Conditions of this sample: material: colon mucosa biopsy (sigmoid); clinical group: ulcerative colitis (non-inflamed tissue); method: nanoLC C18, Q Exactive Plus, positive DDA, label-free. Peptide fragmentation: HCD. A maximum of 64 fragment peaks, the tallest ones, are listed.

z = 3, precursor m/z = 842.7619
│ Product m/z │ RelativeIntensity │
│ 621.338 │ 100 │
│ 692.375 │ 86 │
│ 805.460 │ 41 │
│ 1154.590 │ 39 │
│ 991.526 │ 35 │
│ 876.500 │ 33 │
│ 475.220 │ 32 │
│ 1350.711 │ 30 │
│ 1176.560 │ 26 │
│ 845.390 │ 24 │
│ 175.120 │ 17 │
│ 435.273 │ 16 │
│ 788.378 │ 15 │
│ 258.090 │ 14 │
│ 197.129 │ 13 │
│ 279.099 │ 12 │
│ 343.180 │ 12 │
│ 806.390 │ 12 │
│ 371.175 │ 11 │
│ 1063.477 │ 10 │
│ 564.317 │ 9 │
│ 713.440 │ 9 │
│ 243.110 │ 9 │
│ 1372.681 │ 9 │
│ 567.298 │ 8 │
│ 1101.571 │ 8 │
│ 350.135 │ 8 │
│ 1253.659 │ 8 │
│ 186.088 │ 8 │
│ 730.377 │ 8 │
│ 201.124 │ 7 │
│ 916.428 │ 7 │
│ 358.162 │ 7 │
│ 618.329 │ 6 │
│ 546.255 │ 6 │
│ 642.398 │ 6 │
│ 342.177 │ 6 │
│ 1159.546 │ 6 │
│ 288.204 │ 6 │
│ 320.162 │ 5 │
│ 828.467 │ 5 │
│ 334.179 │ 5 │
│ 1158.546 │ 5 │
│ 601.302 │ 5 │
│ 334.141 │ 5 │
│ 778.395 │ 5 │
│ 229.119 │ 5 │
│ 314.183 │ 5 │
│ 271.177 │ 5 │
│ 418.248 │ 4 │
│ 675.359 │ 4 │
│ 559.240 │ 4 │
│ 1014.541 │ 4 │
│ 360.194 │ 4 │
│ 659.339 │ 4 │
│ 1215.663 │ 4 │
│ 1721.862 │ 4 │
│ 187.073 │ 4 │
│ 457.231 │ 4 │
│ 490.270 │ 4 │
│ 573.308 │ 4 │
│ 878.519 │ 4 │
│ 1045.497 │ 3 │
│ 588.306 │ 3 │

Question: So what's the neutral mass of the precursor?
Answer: In daltons, 2525.264, from (m/z − 1.00728) × 3.

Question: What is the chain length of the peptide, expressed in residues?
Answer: Residues: 23.

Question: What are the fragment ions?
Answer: 175.120 -> y1 | 288.204 -> y2 | 435.273 -> y3 | 564.317 -> y4 | 621.338 -> y5 | 692.375 -> y6 | 805.460 -> y7 | 876.500 -> y8 | 991.526 -> y9 | 1154.590 -> y10 | 1253.659 -> y11 | 1350.711 -> y12 | 186.088 -> b2 | 618.329 -> b6 | 1063.477 -> b10 | 1176.560 -> b11 | 1372.681 -> b13 | 271.177 -> y2-NH3 | 418.248 -> y3-NH3 | 601.302 -> b6-NH3 | 1158.546 -> b11-H2O | 187.073 -> internal DA | 197.129 -> internal PV | 279.099 -> internal YD | 320.162 -> internal GVY | 334.141 -> internal GEF | 334.179 -> internal YLG | 350.135 -> internal YDA | 360.194 -> internal PVY | 371.175 -> internal C(+57.02)LP | 475.220 -> internal PVYD | 546.255 -> internal PVYDA | 659.339 -> internal PVYDAL | 1159.546 -> b11-H2O 13C

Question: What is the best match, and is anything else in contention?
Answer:
1. QGVYLGMPGC(+57.02)LPVYDALAGEFIR, 0.90
2. QGVYLGMGPC(+57.02)LPVYDALAGEFIR, 0.10
The peaks leave doubt about the order of one residue pair.

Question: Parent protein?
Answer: Endoplasmic reticulum resident protein 29 (ERP29, P30040), residues 148 to 170.